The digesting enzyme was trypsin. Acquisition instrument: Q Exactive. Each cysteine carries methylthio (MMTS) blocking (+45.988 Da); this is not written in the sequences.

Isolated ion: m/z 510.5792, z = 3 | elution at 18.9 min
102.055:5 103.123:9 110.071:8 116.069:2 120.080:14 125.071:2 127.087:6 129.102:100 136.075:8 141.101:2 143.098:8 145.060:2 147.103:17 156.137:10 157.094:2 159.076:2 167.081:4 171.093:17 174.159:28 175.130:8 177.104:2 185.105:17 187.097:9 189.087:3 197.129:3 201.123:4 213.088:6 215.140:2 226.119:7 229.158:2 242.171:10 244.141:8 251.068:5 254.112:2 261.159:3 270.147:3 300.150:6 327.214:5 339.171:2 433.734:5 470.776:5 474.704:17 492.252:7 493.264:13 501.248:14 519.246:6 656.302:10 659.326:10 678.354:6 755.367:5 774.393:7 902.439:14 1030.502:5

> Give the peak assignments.
261.159 (y2), 519.246 (y4), 656.302 (y5), 755.367 (y6), 902.439 (y7), 1030.502 (y8), 659.326 (y11^2), 213.088 (b2), 129.102 (y1-H2O), 102.055 (immonium E), 110.071 (immonium H), 120.080 (immonium F)

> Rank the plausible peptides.
DPSSIQFVHEENK - almost certain, 99%